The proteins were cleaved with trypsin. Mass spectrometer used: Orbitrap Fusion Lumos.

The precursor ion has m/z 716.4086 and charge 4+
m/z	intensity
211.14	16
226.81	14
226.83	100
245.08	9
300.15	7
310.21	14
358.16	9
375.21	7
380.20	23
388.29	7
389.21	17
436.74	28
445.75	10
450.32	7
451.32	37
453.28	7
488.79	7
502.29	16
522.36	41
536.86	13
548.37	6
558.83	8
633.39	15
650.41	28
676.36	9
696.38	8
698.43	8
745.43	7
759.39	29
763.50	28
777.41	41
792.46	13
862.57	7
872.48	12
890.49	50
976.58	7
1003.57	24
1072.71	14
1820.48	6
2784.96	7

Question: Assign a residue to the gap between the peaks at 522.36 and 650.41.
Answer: They sit 128.05 apart, and that matches glutamine (Q) (residue mass 128.06).

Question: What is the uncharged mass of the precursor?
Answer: The value is 2861.605 Da, the product of (m/z − 1.00728) and 4.

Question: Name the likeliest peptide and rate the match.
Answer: (+304.21)-ANEGTLLLDEIGEMPLVLQAK(+304.21), probability 0.99

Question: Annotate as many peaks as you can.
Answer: [(451.32, "y1"), (522.36, "y2"), (650.41, "y3"), (763.50, "y4"), (862.57, "y5"), (1072.71, "y7"), (536.86, "y7++"), (676.36, "b4"), (777.41, "b5"), (890.49, "b6"), (1003.57, "b7"), (633.39, "y3-NH3"), (759.39, "b5-H2O"), (872.48, "b6-H2O"), (211.14, "PL internal"), (245.08, "DE internal"), (300.15, "EIG internal"), (310.21, "PLV internal"), (358.16, "LDE internal")]

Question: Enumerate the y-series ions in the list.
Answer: y1, y2, y3, y4, y5 and y7.

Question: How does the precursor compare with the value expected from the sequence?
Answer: Theoretical m/z 716.4090; mass error -0.6 ppm.

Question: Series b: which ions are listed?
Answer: b4, b5, b6 and b7.

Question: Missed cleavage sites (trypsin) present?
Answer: Count: 0.